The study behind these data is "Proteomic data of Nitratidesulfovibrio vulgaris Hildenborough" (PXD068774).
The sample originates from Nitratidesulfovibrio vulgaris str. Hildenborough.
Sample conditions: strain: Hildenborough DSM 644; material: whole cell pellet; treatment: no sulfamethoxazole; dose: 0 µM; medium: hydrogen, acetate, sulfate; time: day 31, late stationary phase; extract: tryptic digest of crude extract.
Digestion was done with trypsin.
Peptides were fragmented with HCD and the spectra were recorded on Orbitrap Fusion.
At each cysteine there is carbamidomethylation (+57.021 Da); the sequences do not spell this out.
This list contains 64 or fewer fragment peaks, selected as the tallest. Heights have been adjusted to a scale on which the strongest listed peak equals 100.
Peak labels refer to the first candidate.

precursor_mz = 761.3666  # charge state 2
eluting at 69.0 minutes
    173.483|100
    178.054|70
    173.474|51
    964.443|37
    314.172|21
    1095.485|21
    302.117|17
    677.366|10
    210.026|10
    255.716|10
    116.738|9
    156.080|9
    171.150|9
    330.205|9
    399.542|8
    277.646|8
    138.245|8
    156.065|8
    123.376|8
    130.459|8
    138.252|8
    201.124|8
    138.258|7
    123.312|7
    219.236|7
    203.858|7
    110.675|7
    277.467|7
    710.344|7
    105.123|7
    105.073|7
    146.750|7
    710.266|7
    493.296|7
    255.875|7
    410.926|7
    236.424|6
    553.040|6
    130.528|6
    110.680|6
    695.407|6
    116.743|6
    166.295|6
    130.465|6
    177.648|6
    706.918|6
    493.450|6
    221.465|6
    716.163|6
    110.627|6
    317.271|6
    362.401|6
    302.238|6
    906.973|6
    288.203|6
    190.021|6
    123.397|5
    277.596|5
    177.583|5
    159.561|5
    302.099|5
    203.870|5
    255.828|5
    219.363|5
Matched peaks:
ion	m/z
y2	288.20
y5	677.37
y8	964.44
y9	1095.49
b3	314.17
a2	171.15
Candidates, best first:
#1 VVDIMGDDYPELR | 90%
Modifications: none
Intensity explained: 15%
From protein: Alanine--tRNA ligase (alaS, P61700)
Residues the ladder does not order: V1-D3, G6-D8, Y9-E11, L12-R13